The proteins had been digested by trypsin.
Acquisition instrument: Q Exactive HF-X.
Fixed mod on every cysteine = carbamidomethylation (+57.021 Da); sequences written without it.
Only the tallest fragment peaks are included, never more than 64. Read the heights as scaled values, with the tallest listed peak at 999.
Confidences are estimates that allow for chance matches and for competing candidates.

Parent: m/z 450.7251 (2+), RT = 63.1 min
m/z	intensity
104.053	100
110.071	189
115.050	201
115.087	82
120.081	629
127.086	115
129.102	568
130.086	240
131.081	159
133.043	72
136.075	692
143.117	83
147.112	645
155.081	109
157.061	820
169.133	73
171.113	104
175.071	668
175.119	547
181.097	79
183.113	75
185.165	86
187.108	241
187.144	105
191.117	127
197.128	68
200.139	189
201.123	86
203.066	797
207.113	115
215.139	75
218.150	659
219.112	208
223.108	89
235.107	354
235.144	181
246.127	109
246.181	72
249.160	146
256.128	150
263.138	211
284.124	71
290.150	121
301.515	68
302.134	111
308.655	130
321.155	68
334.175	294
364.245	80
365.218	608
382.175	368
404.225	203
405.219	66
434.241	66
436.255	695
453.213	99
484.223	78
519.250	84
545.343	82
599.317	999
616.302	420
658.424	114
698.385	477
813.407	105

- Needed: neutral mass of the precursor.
  A neutral mass of 899.436 Da follows from (m/z − 1.00728) × 2.

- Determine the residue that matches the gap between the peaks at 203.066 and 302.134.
  The spacing comes out at 99.068. That corresponds to valine (V), residue mass 99.068.

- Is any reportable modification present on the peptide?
  No modification to report.

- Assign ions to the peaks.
  - 147.112: y1 +K
- 218.150: y2 +A
- 365.218: y3 +F
- 436.255: y4 +A
- 599.317: y5 +Y
- 698.385: y6 +V
- 813.407: y7 +D
- 203.066: b2 +SD
- 302.134: b3 +V
- 129.102: y1-H2O
- 130.086: y1-NH3
- 200.139: y2-H2O
- 201.123: y2-NH3
- 284.124: b3-H2O
- 175.071: a2
- 191.117: internal-AF-CO
- 207.113: internal-YA-CO
- 219.112: internal-AF
- 235.107: internal-YA
- 235.144: internal-VY-CO
- 263.138: internal-VY
- 290.150: internal-AFA
- 334.175: internal-VYA
- 382.175: internal-YAF
- 453.213: internal-YAFA
- 120.081: imm. F
- 136.075: imm. Y

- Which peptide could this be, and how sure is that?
  SDVYAFAK - 99%

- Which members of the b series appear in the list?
  b2 and b3.